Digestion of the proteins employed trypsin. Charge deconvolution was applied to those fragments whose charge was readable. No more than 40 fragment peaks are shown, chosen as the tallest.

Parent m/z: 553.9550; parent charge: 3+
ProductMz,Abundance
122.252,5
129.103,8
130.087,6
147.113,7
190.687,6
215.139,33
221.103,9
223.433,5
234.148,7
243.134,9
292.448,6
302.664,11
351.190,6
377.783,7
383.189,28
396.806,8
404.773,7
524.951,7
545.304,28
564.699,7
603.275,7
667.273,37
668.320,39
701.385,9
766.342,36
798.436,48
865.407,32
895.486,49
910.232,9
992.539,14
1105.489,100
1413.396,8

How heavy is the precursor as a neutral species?
1658.843 Da, from (m/z − 1.00728) × 3.

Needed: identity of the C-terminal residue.
It is lysine (K).

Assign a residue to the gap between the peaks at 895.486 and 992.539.
The gap amounts to 97.053; the matching residue is proline (P) at residue mass 97.053.

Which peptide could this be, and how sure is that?
HM(ox)SAKPPPPPQTLDK [0.99]

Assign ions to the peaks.
y8 895.486; y7 798.436; b6 668.320; internal TL 215.139; y10^2 545.304; b7^2 383.189; y9 992.539; y5^2 302.664; b2-CH4SO 221.103; y6 701.385; y1-H2O 129.103; y1 147.113; y6^2 351.190; y1-NH3 130.087

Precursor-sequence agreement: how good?
That is an error of -1.1 ppm, since the calculated m/z is 553.9556.

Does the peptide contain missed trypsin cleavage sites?
Count: 0.